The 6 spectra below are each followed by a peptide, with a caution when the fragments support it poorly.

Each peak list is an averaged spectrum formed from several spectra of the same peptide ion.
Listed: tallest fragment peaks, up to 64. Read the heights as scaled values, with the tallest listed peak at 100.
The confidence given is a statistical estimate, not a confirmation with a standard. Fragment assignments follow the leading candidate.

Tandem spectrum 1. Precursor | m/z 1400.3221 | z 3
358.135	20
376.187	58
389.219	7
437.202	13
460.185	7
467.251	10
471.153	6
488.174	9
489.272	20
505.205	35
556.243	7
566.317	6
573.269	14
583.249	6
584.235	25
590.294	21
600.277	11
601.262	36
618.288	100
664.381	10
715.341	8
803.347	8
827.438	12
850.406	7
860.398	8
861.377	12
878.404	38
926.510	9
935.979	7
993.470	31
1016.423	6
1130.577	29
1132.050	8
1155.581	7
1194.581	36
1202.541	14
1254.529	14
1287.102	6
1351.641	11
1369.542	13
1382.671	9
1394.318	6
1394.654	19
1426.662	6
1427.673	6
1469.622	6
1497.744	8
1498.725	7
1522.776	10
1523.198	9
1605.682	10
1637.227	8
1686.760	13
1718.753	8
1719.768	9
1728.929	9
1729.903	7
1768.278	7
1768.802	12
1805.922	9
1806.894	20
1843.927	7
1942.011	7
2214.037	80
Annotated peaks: 437.202 -> y3 +MMR, 1016.423 -> y8, 1254.529 -> y10 +HT, 1369.542 -> y11 +D, 1605.682 -> y13 +HV, 803.347 -> y13(2+), 1718.753 -> y14 +I, 1637.227 -> y28(2+), 1686.760 -> y29(2+) +V, 1768.278 -> y30(2+) +Y, 664.381 -> b7, 827.438 -> b8 +Y, 926.510 -> b9 +V, 1155.581 -> b11 +ND, 1498.725 -> b14 +N(deam)LD, 1394.318 -> prec-H2O(3+), 1394.654 -> prec-NH3(3+), 1719.768 -> y14 13C, 1768.802 -> y30(2+) 13C
Sequence: IIGATAHYVNDN(deam)LDEGPIIMQDVIHVDHTYTAEDMMR 0.70; IIGATAHYVN(deam)DNLDEGPIIMQDVIHVDHTYTAEDMMR 0.10; IIGATAHYVNDNLDEGPIIMQ(deam)DVIHVDHTYTAEDMMR 0.05

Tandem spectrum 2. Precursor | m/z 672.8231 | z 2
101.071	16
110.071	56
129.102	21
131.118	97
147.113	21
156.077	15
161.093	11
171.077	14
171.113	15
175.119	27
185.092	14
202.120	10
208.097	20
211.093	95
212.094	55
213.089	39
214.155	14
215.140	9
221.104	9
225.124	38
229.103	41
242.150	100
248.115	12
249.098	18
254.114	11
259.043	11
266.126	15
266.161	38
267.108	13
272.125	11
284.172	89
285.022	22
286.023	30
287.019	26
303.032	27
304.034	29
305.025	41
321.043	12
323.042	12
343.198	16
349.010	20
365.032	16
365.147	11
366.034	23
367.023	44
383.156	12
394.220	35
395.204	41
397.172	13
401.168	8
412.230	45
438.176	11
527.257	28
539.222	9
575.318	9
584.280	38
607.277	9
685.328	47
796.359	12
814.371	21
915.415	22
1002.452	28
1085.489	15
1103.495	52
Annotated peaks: 147.113 -> y1 +K, 284.172 -> y2 +H, 412.230 -> y3 +Q, 527.257 -> y4 +N(deam), 584.280 -> y5 +G, 685.328 -> y6 +T, 814.371 -> y7 +E, 915.415 -> y8 +T, 1002.452 -> y9 +S, 1103.495 -> y10 +T, 242.150 -> b2 +IQ, 343.198 -> b3 +T, 129.102 -> y1-H2O, 266.161 -> y2-H2O, 394.220 -> y3-H2O, 395.204 -> y3-NH3, 796.359 -> y7-H2O, 1085.489 -> y10-H2O, 607.277 -> y11-H2O(2+), 225.124 -> b2-NH3, 214.155 -> a2, 438.176 -> internal GN(deam)QH, 101.071 -> Imm-Q, 110.071 -> Imm-H
Sequence: IQTSTETGN(deam)QHK 0.99

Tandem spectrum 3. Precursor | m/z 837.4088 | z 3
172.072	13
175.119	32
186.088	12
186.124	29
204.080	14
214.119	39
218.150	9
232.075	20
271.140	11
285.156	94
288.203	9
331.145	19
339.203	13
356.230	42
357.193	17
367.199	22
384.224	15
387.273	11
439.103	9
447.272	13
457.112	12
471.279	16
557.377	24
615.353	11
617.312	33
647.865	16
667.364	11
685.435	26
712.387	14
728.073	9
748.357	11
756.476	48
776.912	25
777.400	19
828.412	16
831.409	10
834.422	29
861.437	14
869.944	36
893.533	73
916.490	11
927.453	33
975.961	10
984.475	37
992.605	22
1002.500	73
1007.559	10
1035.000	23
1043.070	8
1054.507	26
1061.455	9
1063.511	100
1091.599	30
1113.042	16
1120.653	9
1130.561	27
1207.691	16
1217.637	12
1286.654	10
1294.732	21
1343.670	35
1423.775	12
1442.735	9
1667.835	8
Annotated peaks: 175.119 -> y1 +R, 288.203 -> y2 +I, 387.273 -> y3 +V, 557.377 -> y5 +GL, 685.435 -> y6 +Q, 756.476 -> y7 +A, 893.533 -> y8 +H, 447.272 -> y8(2+), 992.605 -> y9 +V, 1120.653 -> y10 +Q, 1207.691 -> y11 +S, 1294.732 -> y12 +S, 647.865 -> y12(2+), 1423.775 -> y13 +E, 712.387 -> y13(2+), 776.912 -> y14(2+) +E, 1667.835 -> y15 +D, 834.422 -> y15(2+), 869.944 -> y16(2+) +A, 927.453 -> y17(2+) +D, 984.475 -> y18(2+) +N, 1035.000 -> y19(2+) +T, 1063.511 -> y20(2+) +G, 1113.042 -> y21(2+) +V, 861.437 -> y16-NH3(2+), 975.961 -> y18-NH3(2+), 1054.507 -> y20-H2O(2+), 367.199 -> b4-H2O, 831.409 -> prec-H2O(3+), 186.088 -> internal QG
Sequence: IGN(deam)VGTNDADEESSQVHAQGLVIR 0.95

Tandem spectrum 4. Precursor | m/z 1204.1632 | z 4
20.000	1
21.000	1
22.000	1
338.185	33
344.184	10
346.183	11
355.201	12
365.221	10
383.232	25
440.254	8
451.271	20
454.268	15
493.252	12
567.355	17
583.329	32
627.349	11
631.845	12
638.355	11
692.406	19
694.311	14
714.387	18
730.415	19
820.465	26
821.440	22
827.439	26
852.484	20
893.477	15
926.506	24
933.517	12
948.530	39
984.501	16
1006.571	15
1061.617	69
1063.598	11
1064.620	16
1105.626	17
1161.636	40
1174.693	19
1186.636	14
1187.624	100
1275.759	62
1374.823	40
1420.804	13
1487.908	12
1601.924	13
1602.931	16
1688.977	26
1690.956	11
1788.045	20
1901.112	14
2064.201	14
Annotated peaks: 338.185 -> y2 +YR, 451.271 -> y3 +I, 692.406 -> y5 +QL, 820.465 -> y6 +Q, 948.530 -> y7 +Q, 1061.617 -> y8 +I, 1174.693 -> y9 +I, 1275.759 -> y10 +T, 1374.823 -> y11 +V, 1487.908 -> y12 +L, 1601.924 -> y13 +N, 1688.977 -> y14 +S, 1788.045 -> y15 +V, 1901.112 -> y16 +I, 2064.201 -> y17 +Y, 346.183 -> b3 +IMT, 493.252 -> b4 +F, 933.517 -> b8, 1105.626 -> y18-NH3(2+), 355.201 -> internal PSGL, 454.268 -> internal PSGLV, 567.355 -> internal PSGLVL, 1602.931 -> y13 13C
Sequence: IMTFMPVIFTVFFLWFPSGLVLYYIVSNLVTIIQQQLIYR 0.90

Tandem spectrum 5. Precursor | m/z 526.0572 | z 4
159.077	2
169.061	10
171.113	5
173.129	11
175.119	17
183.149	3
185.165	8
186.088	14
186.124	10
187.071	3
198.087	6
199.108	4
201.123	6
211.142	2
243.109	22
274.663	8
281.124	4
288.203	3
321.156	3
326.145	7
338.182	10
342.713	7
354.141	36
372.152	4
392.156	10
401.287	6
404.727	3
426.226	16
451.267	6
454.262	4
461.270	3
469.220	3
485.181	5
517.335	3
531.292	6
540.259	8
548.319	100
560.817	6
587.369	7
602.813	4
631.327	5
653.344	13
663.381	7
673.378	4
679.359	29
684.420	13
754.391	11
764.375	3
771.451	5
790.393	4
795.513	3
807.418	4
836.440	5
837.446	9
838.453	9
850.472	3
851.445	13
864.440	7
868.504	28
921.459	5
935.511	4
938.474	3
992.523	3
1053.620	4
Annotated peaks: 175.119 -> y1 +R, 288.203 -> y2 +I, 401.287 -> y3 +I, 587.369 -> y4 +W, 684.420 -> y5 +P, 342.713 -> y5(2+), 771.451 -> y6 +S, 868.504 -> y7 +P, 1053.620 -> y9 +GK, 663.381 -> y17(3+), 201.123 -> b2 +IS, 173.129 -> a2
Sequence: ISGRKPFYVGKPSPWIIR 0.99

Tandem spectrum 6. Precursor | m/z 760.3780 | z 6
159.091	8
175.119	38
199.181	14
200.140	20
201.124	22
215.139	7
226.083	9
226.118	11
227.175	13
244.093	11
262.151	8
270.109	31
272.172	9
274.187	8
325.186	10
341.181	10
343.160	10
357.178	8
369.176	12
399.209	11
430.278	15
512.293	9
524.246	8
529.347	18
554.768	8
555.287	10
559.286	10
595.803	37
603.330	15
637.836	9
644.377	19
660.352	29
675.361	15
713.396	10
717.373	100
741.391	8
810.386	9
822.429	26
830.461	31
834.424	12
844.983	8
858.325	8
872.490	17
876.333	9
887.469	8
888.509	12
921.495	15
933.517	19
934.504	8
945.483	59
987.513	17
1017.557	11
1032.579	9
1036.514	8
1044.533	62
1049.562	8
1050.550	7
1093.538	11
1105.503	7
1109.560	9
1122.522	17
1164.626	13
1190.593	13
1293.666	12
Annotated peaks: 175.119 -> y1 +R, 430.278 -> y4 +AAL, 529.347 -> y5 +V, 644.377 -> y6 +D, 872.490 -> y8 +ID, 987.513 -> y9 +D, 1044.533 -> y10 +G, 201.124 -> b2 +IS, 741.391 -> y7-H2O, 399.209 -> b8-NH3(2+), 325.186 -> internal PQV, 343.160 -> internal GIGD, 357.178 -> internal DVAA
Sequence: ISRDGTLAGSNVSLYEEVC(cam)ARYPQVAFQSSGGIGDIDDVAALR 0.60

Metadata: The sample derives from Escherichia coli. Precursors were fragmented using HCD.